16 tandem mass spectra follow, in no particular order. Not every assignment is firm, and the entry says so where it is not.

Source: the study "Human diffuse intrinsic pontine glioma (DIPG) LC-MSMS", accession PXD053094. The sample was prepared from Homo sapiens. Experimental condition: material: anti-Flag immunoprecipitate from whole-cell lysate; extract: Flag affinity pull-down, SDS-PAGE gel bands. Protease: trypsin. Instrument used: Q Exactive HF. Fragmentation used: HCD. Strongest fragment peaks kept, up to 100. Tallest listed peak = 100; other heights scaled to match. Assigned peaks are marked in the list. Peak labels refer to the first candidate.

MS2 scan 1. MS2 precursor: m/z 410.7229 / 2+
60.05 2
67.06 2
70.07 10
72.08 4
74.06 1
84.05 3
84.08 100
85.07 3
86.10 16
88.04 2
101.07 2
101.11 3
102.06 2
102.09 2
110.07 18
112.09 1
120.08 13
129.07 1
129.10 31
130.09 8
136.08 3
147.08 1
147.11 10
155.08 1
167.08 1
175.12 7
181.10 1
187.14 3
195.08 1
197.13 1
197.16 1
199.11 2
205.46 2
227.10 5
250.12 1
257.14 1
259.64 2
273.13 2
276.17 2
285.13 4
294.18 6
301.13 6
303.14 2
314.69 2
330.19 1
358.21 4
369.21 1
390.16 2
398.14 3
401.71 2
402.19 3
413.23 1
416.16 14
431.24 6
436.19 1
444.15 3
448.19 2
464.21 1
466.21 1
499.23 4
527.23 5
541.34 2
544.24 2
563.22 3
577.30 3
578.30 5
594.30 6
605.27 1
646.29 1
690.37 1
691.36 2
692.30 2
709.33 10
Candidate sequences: not identified

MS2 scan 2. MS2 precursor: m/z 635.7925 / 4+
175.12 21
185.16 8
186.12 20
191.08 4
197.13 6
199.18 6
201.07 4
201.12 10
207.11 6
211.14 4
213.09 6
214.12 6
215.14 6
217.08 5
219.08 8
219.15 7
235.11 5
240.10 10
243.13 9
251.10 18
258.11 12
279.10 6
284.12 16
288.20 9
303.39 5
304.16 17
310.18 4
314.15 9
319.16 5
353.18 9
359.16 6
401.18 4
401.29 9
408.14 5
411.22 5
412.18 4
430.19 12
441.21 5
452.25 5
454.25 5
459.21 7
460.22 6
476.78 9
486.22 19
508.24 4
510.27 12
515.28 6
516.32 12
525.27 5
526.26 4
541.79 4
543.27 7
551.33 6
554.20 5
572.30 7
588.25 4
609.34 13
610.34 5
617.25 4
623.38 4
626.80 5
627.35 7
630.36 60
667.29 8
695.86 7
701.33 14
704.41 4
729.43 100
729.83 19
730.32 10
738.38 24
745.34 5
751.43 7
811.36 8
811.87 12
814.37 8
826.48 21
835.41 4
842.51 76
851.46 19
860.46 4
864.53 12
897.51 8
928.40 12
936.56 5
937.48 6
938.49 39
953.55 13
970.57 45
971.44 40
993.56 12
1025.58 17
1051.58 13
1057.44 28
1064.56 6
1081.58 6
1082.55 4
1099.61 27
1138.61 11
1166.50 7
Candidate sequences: none found

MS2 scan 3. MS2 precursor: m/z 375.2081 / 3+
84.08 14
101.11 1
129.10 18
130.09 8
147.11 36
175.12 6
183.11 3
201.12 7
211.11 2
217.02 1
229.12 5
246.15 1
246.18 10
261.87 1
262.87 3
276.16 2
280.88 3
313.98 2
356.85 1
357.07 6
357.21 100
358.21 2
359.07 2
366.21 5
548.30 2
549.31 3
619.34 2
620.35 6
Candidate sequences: no peptide assigned

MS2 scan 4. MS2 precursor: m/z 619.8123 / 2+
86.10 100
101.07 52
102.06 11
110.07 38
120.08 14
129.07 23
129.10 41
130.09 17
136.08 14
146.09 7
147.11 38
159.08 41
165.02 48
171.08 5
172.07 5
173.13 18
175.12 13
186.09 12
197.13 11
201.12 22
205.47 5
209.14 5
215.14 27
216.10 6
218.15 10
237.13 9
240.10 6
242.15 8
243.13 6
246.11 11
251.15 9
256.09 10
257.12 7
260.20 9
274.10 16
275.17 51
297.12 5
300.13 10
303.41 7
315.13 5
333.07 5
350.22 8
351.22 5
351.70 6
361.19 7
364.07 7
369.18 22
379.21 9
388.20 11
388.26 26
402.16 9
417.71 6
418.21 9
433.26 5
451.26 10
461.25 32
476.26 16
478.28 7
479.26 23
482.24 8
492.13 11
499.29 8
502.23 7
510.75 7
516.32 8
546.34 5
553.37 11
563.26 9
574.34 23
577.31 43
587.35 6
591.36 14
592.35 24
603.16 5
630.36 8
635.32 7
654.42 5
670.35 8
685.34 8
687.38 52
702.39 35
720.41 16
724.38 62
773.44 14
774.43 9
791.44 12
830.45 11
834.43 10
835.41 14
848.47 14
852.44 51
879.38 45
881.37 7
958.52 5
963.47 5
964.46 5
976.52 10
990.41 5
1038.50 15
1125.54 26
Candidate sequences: none found

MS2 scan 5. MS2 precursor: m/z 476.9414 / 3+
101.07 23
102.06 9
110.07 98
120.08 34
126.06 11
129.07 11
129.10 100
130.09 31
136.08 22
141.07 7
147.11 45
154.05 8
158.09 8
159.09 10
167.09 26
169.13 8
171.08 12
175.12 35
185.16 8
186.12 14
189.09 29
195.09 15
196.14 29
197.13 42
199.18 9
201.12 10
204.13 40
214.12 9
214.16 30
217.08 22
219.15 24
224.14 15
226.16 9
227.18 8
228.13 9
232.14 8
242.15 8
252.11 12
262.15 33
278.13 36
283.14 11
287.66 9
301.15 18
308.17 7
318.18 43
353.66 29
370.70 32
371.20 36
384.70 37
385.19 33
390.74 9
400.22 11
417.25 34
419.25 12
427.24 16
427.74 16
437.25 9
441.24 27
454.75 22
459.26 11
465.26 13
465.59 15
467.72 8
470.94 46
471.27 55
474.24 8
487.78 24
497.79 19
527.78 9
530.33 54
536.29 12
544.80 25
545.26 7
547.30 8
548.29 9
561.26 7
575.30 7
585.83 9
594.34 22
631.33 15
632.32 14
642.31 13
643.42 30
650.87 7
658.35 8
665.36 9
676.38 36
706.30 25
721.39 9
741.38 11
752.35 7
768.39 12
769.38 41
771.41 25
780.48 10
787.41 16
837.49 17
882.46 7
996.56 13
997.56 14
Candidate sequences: no reliable match

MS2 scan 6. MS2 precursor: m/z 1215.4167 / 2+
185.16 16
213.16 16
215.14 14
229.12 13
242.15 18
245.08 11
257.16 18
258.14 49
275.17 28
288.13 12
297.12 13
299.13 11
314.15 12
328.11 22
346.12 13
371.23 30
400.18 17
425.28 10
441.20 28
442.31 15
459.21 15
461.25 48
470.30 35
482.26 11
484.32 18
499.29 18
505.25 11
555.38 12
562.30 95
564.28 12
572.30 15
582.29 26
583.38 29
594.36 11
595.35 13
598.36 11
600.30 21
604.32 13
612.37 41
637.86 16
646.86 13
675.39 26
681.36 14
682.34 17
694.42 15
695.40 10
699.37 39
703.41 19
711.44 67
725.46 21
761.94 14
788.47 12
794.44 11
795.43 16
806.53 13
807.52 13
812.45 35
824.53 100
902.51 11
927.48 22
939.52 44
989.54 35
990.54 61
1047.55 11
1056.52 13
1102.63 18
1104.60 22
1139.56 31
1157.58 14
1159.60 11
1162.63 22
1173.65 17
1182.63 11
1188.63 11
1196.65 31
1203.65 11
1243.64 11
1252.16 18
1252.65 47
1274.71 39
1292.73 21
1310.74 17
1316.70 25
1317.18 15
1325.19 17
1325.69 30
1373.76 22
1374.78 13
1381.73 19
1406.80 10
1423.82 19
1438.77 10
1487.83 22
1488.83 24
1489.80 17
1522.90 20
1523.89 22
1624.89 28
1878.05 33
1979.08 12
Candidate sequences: no reliable match

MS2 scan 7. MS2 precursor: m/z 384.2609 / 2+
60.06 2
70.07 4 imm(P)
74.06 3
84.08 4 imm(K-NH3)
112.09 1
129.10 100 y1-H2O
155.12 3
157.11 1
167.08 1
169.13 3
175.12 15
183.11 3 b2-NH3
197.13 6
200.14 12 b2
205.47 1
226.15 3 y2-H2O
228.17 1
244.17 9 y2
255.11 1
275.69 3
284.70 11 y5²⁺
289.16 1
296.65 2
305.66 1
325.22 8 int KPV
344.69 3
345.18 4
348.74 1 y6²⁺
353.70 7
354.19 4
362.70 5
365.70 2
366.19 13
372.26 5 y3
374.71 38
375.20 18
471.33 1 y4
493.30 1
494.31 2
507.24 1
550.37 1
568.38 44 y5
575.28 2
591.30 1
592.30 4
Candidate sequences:
1) AKPVKPK, 0.90
Bond coverage: 5 of 6
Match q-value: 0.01
Protein match: Histone H1.0 (H1-0, P07305)

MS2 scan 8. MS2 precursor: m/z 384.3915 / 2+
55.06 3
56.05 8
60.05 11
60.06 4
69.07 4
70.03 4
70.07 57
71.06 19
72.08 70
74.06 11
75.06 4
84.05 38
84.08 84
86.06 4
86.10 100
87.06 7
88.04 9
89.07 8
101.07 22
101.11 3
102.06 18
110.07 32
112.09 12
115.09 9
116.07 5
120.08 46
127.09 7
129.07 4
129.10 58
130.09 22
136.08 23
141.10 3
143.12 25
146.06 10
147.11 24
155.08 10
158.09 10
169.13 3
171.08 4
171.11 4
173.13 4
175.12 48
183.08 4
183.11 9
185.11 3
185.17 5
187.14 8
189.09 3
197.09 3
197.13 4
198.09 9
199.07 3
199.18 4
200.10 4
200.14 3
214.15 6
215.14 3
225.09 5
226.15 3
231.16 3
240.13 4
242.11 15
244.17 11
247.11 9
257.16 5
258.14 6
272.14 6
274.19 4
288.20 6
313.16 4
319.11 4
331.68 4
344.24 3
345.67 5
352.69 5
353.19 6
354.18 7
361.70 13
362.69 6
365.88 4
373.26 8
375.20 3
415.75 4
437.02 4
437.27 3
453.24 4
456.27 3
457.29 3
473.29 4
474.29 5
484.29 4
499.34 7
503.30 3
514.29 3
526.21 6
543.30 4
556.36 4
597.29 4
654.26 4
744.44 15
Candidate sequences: no reliable match

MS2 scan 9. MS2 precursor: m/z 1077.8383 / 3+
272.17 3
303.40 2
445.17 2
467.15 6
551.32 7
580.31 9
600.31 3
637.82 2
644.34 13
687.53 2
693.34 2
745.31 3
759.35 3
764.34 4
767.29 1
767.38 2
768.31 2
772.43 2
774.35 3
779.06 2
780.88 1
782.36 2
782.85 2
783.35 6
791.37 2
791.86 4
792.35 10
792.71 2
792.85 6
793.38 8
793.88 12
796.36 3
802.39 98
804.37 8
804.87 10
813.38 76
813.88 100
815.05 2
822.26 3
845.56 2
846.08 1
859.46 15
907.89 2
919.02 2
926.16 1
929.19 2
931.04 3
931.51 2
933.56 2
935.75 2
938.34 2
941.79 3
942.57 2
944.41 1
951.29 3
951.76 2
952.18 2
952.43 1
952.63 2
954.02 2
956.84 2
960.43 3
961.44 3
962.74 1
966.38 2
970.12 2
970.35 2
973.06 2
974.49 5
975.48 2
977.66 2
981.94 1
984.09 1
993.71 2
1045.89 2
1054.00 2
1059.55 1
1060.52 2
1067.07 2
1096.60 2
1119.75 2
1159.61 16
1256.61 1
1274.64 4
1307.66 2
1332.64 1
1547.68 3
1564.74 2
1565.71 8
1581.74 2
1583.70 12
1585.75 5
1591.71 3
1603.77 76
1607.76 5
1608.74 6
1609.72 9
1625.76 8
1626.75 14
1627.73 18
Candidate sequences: no reliable match

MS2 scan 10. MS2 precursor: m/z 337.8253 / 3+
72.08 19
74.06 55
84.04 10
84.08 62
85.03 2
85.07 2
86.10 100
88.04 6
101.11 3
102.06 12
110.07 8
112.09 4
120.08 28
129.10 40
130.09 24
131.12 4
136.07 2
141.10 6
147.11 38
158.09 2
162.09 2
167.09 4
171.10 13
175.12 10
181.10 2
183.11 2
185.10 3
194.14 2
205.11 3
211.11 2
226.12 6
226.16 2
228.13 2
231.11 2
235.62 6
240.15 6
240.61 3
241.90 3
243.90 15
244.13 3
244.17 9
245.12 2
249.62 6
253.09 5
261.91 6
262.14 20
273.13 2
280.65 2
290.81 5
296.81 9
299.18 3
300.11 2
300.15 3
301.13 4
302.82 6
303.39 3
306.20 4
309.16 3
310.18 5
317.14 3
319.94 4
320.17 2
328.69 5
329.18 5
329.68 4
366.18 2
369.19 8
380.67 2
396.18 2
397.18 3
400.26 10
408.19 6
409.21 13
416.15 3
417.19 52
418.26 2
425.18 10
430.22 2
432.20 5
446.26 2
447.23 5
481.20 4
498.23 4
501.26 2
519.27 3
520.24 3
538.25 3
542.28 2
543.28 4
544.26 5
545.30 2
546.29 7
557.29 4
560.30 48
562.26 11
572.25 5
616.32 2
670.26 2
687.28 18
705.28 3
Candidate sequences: unknown

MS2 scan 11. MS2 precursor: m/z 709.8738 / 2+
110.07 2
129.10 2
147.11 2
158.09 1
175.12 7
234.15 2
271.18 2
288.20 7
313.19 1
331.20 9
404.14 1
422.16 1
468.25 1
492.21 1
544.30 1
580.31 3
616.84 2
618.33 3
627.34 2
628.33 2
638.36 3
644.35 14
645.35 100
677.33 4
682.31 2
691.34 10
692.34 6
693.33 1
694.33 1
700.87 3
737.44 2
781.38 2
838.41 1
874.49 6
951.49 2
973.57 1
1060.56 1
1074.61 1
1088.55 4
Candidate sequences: none found

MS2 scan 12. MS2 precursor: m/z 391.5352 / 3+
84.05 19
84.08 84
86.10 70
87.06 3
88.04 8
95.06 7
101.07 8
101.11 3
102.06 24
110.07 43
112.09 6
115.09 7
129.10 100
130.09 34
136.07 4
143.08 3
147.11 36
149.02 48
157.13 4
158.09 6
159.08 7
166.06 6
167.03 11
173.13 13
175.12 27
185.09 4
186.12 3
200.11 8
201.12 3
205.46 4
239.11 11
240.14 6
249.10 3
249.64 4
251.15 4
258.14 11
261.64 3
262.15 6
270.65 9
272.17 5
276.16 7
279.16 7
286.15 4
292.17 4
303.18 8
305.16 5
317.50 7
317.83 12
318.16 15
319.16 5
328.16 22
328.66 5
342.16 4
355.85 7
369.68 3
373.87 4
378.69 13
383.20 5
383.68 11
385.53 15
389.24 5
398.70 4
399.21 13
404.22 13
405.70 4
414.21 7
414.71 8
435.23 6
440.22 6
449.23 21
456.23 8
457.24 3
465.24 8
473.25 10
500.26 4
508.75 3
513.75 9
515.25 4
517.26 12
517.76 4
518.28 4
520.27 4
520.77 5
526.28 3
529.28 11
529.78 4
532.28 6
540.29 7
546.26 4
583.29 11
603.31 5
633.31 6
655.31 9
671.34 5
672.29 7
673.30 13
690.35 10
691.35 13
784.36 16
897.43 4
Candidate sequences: unknown

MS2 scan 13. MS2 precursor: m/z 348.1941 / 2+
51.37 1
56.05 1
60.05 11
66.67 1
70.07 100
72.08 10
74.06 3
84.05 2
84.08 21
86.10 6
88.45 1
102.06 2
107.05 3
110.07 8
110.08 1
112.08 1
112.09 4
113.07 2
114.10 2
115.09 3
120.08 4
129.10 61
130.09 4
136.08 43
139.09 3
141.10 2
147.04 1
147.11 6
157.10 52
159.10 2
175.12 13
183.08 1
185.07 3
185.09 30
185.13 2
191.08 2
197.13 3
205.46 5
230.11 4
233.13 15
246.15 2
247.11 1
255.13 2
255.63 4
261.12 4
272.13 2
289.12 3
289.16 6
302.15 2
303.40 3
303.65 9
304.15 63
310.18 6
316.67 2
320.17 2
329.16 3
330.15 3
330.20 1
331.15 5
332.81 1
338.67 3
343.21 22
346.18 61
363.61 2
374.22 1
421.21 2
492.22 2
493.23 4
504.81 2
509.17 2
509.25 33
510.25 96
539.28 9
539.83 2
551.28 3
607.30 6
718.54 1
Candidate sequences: unknown

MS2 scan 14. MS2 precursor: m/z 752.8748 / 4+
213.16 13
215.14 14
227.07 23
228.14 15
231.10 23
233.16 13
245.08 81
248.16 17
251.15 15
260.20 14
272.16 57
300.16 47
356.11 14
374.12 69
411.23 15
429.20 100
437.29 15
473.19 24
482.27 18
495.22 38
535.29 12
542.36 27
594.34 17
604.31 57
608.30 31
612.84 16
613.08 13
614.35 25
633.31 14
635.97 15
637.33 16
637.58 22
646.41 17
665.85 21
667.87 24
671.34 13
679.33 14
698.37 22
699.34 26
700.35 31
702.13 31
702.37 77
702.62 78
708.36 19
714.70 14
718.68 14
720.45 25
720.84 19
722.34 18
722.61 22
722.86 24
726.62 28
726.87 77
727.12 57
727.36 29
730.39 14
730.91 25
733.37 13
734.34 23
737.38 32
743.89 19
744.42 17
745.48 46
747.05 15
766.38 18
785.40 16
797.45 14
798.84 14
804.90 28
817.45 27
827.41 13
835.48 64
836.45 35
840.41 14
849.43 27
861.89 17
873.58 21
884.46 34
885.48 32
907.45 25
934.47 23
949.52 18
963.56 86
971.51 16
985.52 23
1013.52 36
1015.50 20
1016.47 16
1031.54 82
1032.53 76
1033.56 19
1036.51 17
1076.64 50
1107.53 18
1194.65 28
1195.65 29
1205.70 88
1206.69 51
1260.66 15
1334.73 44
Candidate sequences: no peptide assigned

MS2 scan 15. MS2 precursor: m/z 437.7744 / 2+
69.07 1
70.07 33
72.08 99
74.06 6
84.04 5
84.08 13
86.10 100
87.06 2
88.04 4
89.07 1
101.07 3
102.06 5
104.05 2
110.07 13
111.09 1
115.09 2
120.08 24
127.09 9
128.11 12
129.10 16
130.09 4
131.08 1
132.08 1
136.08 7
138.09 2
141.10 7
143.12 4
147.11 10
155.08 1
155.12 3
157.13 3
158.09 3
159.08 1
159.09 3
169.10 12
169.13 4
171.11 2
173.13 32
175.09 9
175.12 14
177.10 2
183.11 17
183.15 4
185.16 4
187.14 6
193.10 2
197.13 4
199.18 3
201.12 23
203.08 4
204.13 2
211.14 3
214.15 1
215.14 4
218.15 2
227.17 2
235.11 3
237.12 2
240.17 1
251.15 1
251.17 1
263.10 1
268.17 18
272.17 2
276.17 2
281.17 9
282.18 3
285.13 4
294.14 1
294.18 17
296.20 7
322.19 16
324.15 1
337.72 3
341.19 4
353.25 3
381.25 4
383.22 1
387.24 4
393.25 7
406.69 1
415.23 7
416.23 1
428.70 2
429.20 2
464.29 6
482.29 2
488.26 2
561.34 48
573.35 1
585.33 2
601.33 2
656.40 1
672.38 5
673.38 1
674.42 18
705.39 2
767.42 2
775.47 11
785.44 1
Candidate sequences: unknown

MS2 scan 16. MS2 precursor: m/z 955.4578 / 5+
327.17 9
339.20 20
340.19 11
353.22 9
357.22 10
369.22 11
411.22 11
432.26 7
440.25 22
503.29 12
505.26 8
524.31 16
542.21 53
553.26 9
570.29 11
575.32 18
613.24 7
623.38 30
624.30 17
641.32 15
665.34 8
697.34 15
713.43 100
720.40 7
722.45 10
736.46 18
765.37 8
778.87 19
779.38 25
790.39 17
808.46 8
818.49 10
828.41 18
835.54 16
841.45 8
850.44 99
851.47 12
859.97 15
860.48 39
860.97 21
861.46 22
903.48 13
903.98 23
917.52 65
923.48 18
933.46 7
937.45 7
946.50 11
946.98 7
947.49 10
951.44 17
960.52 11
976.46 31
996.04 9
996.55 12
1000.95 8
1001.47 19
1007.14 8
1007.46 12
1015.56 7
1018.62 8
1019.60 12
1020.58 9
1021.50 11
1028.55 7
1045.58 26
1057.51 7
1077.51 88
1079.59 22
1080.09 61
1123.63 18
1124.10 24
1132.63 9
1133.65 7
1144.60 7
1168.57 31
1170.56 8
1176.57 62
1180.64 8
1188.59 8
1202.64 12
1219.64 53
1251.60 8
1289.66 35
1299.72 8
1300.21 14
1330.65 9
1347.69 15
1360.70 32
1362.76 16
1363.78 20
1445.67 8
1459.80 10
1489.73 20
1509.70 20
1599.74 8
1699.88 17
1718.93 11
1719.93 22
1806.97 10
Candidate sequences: not identified